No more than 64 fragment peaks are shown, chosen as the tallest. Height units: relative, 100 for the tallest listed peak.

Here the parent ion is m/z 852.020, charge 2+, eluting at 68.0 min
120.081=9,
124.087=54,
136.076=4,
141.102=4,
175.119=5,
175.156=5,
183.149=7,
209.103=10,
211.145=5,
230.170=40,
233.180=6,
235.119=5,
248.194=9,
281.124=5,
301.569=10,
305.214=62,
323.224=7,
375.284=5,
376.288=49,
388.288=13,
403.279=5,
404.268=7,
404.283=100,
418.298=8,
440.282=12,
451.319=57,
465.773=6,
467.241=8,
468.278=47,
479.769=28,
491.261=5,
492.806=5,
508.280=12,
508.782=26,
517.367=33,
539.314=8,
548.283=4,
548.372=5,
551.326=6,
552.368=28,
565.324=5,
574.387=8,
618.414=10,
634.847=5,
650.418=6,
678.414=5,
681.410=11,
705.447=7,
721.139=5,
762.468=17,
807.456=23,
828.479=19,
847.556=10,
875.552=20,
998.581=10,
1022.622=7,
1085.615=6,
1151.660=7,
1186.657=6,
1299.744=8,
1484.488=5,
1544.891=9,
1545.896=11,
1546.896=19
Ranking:
- [TMTpro]-VLTSGIFETK[TMTpro] 90%
Chemical formula: C66[13C]14H133N13[15N]4O22
Matched intensity: 50%
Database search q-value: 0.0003
Measured neutral mass: 1702.025 Da
Order not fixed by the main ion series: none
Fragment matches: imm. F at 120.081, whole tag at 305.214, a1 at 376.288, b1 at 404.283, y1 at 451.319, b2 at 517.367, y2 at 552.368, b3 at 618.414, y3 at 681.410, b4 at 705.447, b5 at 762.468, y4 at 828.479, a6 at 847.556, b6 at 875.552, y6 at 998.581, b7 at 1022.622, y7 at 1085.615, b8 at 1151.660, y8 at 1186.657, y9 at 1299.744

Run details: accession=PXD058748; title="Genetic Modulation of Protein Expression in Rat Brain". The sample material stems from Rattus norvegicus. Recorded for this sample: material: whole brain. Digestion protease: trypsin. Acquisition details: instrument Orbitrap Fusion, fragmentation HCD.